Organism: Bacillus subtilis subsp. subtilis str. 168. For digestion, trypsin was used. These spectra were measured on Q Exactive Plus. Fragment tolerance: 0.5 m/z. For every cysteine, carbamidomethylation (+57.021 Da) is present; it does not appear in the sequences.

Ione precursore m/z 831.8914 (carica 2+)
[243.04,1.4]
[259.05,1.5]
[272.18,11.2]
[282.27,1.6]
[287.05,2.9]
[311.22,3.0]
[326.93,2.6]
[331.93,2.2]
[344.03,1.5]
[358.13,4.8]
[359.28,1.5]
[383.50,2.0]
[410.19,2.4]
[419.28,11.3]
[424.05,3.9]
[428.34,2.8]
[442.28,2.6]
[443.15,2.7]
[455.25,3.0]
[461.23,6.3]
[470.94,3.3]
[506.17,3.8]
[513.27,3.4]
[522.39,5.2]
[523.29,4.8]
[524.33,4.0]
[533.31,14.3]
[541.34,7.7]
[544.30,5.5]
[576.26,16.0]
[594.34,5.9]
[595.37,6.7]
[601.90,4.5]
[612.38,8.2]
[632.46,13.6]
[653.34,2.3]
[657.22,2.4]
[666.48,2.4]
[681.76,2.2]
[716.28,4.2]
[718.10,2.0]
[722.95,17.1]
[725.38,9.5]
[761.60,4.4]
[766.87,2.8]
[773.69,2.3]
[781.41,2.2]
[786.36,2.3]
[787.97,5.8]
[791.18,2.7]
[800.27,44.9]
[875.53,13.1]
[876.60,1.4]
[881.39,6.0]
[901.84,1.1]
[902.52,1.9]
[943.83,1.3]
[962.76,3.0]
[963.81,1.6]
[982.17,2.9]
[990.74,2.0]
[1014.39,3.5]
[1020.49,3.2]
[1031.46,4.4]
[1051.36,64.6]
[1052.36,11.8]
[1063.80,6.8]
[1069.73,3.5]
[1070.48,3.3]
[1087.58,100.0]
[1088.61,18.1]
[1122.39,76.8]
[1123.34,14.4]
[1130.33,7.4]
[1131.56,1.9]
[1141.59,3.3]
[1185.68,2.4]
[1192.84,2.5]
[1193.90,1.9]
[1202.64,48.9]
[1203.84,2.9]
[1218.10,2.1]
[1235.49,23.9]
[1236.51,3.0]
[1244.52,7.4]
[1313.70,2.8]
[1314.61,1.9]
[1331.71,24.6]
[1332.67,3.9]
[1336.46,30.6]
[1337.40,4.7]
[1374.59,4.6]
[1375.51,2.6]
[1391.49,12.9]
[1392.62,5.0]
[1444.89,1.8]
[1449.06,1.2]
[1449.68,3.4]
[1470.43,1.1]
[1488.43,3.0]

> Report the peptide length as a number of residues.
14 amino acid residues.

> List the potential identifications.
FAIEDPDNEVNFPR
Estimated probability: 99%
Competing matches: -

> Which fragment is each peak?
y9 1087.58 | y10 1202.64 | y11 1331.71 | y9 iso1 1088.61 | y12^2+ 722.95 | b5 576.26 | y4 533.31 | y5 632.46 | y7 875.53 | b12 1391.49 | y3 419.28 | y2 272.18 | b11 1244.52 | b4 461.23 | y9^2+ 544.30 | b12 iso1 1392.62 | b12-NH3 1374.59 | b9 1031.46 | y6 761.60 | y11 iso1 1332.67 | b9-NH3 1014.39 | y9-NH3 1070.48 | y10 iso1 1203.84 | y11-H2O 1313.70 | b4-H2O 443.15 | b12-NH3 iso1 1375.51 | b8 902.52 | y7 iso1 876.60

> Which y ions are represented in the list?
y2, y3, y4, y5, y6, y7, y9, y10, y11 and y12.

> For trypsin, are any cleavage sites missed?
Zero missed sites.